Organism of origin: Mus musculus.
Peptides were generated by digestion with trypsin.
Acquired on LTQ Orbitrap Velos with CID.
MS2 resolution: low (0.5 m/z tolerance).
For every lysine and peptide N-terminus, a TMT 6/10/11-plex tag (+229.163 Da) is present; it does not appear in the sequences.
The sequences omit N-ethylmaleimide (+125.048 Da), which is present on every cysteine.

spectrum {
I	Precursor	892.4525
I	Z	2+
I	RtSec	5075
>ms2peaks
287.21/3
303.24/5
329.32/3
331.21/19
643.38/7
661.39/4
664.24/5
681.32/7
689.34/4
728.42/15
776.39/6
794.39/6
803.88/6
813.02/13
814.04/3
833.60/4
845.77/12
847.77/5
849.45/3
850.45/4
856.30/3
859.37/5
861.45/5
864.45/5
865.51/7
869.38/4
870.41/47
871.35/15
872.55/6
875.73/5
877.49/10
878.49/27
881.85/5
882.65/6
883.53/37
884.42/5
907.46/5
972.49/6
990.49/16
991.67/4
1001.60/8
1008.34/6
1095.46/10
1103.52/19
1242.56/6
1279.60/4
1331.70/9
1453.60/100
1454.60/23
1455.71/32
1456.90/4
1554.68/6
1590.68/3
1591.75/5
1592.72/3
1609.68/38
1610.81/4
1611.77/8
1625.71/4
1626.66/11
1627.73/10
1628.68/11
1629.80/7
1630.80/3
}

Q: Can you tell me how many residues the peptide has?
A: The peptide has 12 residues.

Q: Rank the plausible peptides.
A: TPNFSTLLCYDR (0.99)

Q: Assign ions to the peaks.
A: 681.32 -> y4 | 794.39 -> y5 | 907.46 -> y6 | 1008.34 -> y7 | 1095.46 -> y8 | 1242.56 -> y9 | 1453.60 -> y11 | 331.21 -> b1 | 689.34 -> b4 | 877.49 -> b6 | 990.49 -> b7 | 1103.52 -> b8 | 1331.70 -> b9 | 1609.68 -> b11 | 664.24 -> y4-NH3 | 859.37 -> b6-H2O | 972.49 -> b7-H2O | 1591.75 -> b11-H2O | 303.24 -> a1 | 661.39 -> a4 | 849.45 -> a6 | 883.53 -> precursor-H2O(2+) | 991.67 -> b7 isotope | 1454.60 -> y11 isotope | 1610.81 -> b11 isotope

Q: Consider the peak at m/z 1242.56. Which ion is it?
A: For m/z 1242.56, the assignment is y9: the last 9 residues (FSTLLCYDR), charge 1+.

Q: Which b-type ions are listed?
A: b1, b4, b6, b7, b8, b9 and b11.